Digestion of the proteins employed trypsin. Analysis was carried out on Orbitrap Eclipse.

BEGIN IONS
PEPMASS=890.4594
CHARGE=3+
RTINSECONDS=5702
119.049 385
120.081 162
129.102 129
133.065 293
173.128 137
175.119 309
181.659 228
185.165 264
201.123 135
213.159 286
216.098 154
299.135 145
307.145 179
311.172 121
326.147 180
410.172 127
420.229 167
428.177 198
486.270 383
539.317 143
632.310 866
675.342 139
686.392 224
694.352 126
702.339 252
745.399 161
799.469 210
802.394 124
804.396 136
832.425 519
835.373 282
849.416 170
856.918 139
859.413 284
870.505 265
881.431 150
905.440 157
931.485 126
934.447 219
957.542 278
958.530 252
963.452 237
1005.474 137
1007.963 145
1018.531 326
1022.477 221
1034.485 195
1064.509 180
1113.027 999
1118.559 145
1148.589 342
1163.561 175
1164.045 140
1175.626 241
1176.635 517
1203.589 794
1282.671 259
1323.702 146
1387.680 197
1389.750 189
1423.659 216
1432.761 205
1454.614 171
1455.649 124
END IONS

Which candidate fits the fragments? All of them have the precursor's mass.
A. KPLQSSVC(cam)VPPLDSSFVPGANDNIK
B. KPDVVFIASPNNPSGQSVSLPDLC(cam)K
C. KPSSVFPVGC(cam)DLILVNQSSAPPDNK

B - KPDVVFIASPNNPSGQSVSLPDLC(cam)K.

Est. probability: 99%
Interpreted peaks: 120.08: imm(F); 129.10: y1-H2O; 299.14: int. SPN; 307.15: y2; 326.15: int. PNN; 420.23: y3; 539.32: b5; 632.31: y5; 686.39: b6; 694.35: y13^2; 745.40: y6; 799.47: b7; 832.43: y7; 856.92: y16^2; 870.51: b8; 931.49: y8; 957.54: b9; 1018.53: y9; 1203.59: y11; 1282.67: b12; 1387.68: y13